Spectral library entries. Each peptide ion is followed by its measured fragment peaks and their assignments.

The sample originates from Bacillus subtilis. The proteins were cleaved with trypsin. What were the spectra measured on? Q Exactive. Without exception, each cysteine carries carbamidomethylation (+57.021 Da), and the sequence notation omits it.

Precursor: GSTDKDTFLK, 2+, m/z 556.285
101.071/7
117.066/14 a2
120.081/26 immonium F
129.102/84 y1-H2O
130.086/54 y1-NH3
136.075/15
145.062/14 b2
147.076/6
147.113/85 y1
173.129/5
175.118/5
200.140/6
217.079/6
228.097/15 b3-H2O
244.129/100 internal DK
244.166/15
249.122/5 internal TF
260.198/23 y2
331.162/59
361.133/5 b4
376.217/4 y6²⁺
412.693/4
422.116/4
484.253/15 y8²⁺
489.254/5
508.312/18 y4
510.253/4
527.780/13 y9²⁺
547.281/18 p-H2O²⁺
604.253/4 b6
623.336/22 y5
705.305/6 b7
708.317/5
751.425/15 y6
834.365/15 b8-H2O
852.377/22 b8
866.468/19 y7
867.461/5
965.475/5 b9
967.499/12 y8
Assignment confidence: very high

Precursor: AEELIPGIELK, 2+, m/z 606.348
102.055/15 immonium E
110.072/3
120.081/17
129.102/12 y1-H2O
130.086/4 y1-NH3
133.085/3
136.075/11
147.113/7 y1
155.082/7 internal PG
173.092/30 a2
183.148/10 internal IP-CO
199.179/4
201.086/48 b2
201.123/3
211.145/11 internal IP
215.138/7 internal EL-CO
233.163/3
243.134/15 internal EL
259.090/3 internal EE
260.198/3 y2
328.699/3 y6²⁺
330.129/46 b3
354.165/6
371.227/3 y3-H2O
376.182/8
389.240/8 y3
397.205/23 internal PGIE
415.217/4 a4
443.209/24 b4
482.297/3
510.295/13
528.308/6
559.341/3 y5
638.376/3 y6-H2O
656.390/100 y6
658.388/3
769.487/19 y7
770.477/6
882.558/3 y8
1011.597/11 y9
Assignment confidence: very high